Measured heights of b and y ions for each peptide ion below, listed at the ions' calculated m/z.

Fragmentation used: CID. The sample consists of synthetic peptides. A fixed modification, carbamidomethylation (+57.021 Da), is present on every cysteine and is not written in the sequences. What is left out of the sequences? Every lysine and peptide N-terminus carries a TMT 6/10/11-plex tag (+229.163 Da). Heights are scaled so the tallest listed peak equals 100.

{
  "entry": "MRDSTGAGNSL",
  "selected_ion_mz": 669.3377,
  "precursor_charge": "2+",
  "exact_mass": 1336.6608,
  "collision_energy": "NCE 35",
  "moz": [603.790, 560.274, 632.339, 706.337, 503.253, 474.742, 619.305, 461.235, 518.257, 517.312, 948.477, 1119.541, 1005.498, 439.224, 977.465, 410.713, 719.371, 820.418, 877.440, 219.134, 333.177, 361.211, 489.236, 821.364, 1206.573],
  "abundance": [100, 66, 62, 16, 11, 10, 10, 9, 8, 7, 7, 7, 6, 4, 4, 3, 3, 3, 3, 2, 2, 2, 2, 2, 1],
  "annotation": ["b10^2", "b9^2", "b3", "y8", "b8^2", "b7^2", "y7", "y5", "y6", "b2", "b7", "b9", "b8", "b6^2", "y10", "b5^2", "b4", "b5", "b6", "y2", "y3", "b1", "y10^2", "y9", "b10"]
}

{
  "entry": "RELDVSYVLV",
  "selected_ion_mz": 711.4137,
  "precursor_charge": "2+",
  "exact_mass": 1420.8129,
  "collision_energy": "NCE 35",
  "moz": [652.874, 596.332, 546.798, 1191.657, 743.425, 1092.589, 679.403, 929.525, 231.170, 421.750, 465.266, 515.314, 842.493, 628.398],
  "abundance": [100, 97, 39, 13, 10, 7, 4, 3, 2, 2, 2, 2, 2, 1],
  "annotation": ["b9^2", "b8^2", "b7^2", "b8", "b4", "b7", "y6", "b6", "y2", "b5^2", "b6^2", "b2", "b5", "b3"]
}

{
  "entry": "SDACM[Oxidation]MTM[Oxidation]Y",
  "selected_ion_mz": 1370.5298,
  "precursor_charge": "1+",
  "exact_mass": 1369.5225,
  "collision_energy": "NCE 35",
  "moz": [1189.456, 432.229, 663.297, 941.373, 1042.421, 810.332, 503.266, 939.308, 708.240, 868.271, 1054.335, 430.164],
  "abundance": [100, 34, 32, 31, 27, 14, 10, 6, 4, 4, 4, 1],
  "annotation": ["b8", "b2", "b4", "b6", "b7", "b5", "b3", "y7", "y5", "y6", "y8", "y3"]
}

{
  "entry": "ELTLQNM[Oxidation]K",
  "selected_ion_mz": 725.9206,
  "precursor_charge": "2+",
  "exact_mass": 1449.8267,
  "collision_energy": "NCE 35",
  "moz": [573.345, 814.487, 359.213, 472.297, 686.429, 376.276, 637.354, 928.530, 979.544, 1092.628],
  "abundance": [100, 100, 67, 67, 67, 33, 33, 33, 33, 33],
  "annotation": ["b3", "b5", "b1", "b2", "b4", "y1", "y3", "b6", "y6", "y7"]
}

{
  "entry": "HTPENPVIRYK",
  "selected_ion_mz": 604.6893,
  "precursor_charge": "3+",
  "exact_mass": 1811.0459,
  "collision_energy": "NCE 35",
  "moz": [672.896, 723.419, 559.848, 694.372, 539.339, 404.766, 367.229, 453.238, 468.277, 808.415, 376.276, 695.440, 502.772, 637.364, 718.896, 1344.784, 1004.536, 624.369, 454.300, 565.330, 1118.688, 188.642, 348.224],
  "abundance": [100, 92, 89, 42, 27, 24, 23, 23, 23, 20, 17, 17, 14, 14, 8, 8, 7, 4, 3, 3, 3, 1, 1],
  "annotation": ["y9^2", "y10^2", "y7^2", "b4", "y2", "y4^2", "b1", "b6^2", "b2", "b5", "y1", "y3", "b7^2", "b9^2", "b10^2", "y9", "b7", "y8^2", "y5^2", "b3", "y7", "y1^2", "y3^2"]
}

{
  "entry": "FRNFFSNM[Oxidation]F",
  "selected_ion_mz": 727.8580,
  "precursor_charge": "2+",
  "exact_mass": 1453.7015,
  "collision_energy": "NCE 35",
  "moz": [645.319, 571.801, 514.197, 941.519, 1142.594, 471.263, 1028.552, 794.451, 313.122, 533.340, 647.383, 661.265, 377.239, 427.165, 1078.477, 397.729, 539.742, 808.333],
  "abundance": [100, 67, 15, 12, 10, 9, 8, 7, 6, 6, 6, 4, 3, 3, 3, 2, 2, 2],
  "annotation": ["b8^2", "b7^2", "y4", "b5", "b7", "b5^2", "b6", "b4", "y2", "b2", "b3", "y5", "b1", "y3", "y8", "b4^2", "y8^2", "y6"]
}

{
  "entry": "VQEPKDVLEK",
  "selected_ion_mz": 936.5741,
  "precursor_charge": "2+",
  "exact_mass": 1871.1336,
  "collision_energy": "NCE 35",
  "moz": [1286.808, 717.471, 1155.677, 376.276, 643.908, 1496.872, 586.340, 578.342, 748.940, 1254.746, 772.458, 457.297, 618.402, 505.318, 1367.830, 329.239, 832.498, 1543.910, 708.429, 1415.851, 1040.651, 684.419, 627.877, 683.393, 1189.756, 595.381, 520.829],
  "abundance": [100, 96, 87, 62, 57, 53, 51, 46, 42, 31, 28, 26, 26, 21, 20, 18, 17, 17, 16, 13, 11, 10, 9, 6, 6, 2, 1],
  "annotation": ["y7", "y4", "b6", "y1", "y7^2", "b9", "b3", "b6^2", "b9^2", "b7", "y9^2", "b2", "y3", "y2", "b8", "b1", "y5", "y9", "y8^2", "y8", "b5", "b8^2", "b7^2", "b4", "y6", "y6^2", "b5^2"]
}

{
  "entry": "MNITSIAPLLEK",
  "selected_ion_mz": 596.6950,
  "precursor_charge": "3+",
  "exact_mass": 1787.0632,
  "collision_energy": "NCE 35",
  "moz": [414.773, 714.437, 505.318, 828.539, 960.539, 376.276, 618.402, 506.834, 450.292, 889.501, 550.350, 657.416, 731.486, 776.417, 475.254, 588.338, 899.576, 253.163, 309.705, 689.385],
  "abundance": [100, 77, 68, 53, 49, 45, 26, 17, 11, 11, 9, 6, 6, 6, 4, 4, 4, 2, 2, 2],
  "annotation": ["y5^2", "y11^2", "y2", "y5", "b7", "y1", "y3", "y7^2", "y6^2", "b6", "y8^2", "y10^2", "y4", "b5", "b2", "b3", "y6", "y2^2", "y3^2", "b4"]
}

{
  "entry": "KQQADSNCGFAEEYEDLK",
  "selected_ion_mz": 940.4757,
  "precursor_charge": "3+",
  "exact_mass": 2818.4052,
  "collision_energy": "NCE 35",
  "moz": [1166.034, 962.467, 515.308, 897.946, 489.360, 797.906, 896.493, 833.425, 1225.615, 1025.535, 1043.999, 1108.520, 1154.578, 724.372, 733.429, 1029.609, 604.387, 695.861, 615.846, 1222.576, 376.276, 715.487, 1790.810, 1429.705, 1230.684, 587.428, 843.545, 953.422, 914.582, 1372.683, 422.276, 558.824, 1116.641, 457.795, 895.909, 1447.736, 1589.735, 358.247, 686.845, 1390.715, 1594.805, 1665.842, 795.371, 852.393, 1703.778],
  "abundance": [100, 76, 73, 64, 55, 52, 50, 44, 38, 36, 34, 34, 34, 32, 31, 29, 25, 22, 20, 19, 17, 17, 14, 11, 10, 8, 8, 7, 6, 6, 5, 5, 5, 4, 3, 3, 3, 2, 2, 2, 2, 2, 1, 1, 1],
  "annotation": ["b16^2", "b13^2", "b5^2", "b12^2", "y2", "b10^2", "y5", "b11^2", "y8", "y6", "b14^2", "b15^2", "y7", "b9^2", "y4", "b5", "y3", "b8^2", "b7^2", "b17^2", "y1", "b2", "y13", "y10", "b7", "b1", "b3", "y14^2", "b4", "y9", "b3^2", "b6^2", "b6", "b4^2", "y13^2", "b9", "y11", "b2^2", "y9^2", "b8", "b10", "b11", "y11^2", "y12^2", "y12"]
}